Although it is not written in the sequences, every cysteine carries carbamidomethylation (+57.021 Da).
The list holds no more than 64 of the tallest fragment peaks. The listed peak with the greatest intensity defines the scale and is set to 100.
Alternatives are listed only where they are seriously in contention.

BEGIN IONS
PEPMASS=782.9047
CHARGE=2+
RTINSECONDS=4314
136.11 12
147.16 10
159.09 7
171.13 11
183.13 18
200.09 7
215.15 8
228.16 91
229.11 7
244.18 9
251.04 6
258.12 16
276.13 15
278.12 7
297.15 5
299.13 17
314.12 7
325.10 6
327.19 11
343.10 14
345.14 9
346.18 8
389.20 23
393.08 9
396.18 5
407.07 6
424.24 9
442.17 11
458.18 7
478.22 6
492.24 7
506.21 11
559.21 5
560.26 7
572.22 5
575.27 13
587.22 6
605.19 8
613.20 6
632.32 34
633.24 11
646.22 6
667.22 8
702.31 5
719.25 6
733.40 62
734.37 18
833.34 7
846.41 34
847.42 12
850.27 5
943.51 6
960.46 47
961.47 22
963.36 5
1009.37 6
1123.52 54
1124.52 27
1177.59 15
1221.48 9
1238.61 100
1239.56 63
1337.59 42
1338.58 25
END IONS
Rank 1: AGVVDYNITGWLEK (0.99)
PTMs: none; Precursor error: +1.0 ppm; Explained intensity: 77%; Bonds covered: 11 of 13; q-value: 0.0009; Protein match: Myosin-2 (MYH2, Q9UKX2); Residues: 586-599; Neutral mass: 1563.795 Da; Termini: one end was not made by the enzyme; Order taken from the database: A1-V3
Fragment annotation: y10 at 1238.61 | b3 at 228.16 | y10 M+1 at 1239.56 | y6 at 733.40 | y9 at 1123.52 | y8 at 960.46 | y11 at 1337.59 | y7 at 846.41 | y5 at 632.32 | y9 M+1 at 1124.52 | y11 M+1 at 1338.58 | y3 at 389.20 | y8 M+1 at 961.47 | y6 M+1 at 734.37 | a4 at 299.13 | y2-18 at 258.12 | y2 at 276.13 | y4 at 575.27 | y7 M+1 at 847.42 | Y immonium at 136.11 | b4 at 327.19 | b5 at 442.17 | y5 M+1 at 633.24 | y1 at 147.16 | y10-17 at 1221.48 | b6 at 605.19 | W immonium at 159.09 | a3 at 200.09 | b6-18 at 587.22 | y8-17 at 943.51 | b7 at 719.25 | b7-17 at 702.31

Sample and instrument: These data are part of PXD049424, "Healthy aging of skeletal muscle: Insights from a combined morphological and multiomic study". Biological source: Homo sapiens. Sample details: material: skeletal muscle biopsy; clinical group: healthy (no neuromuscular disorder); extract: whole tissue protein lysate, tryptic digest. Proteolysis: trypsin. Instrument and fragmentation method: Orbitrap Fusion Lumos, HCD. Fragment masses are of low resolution, good to about 0.5 m/z.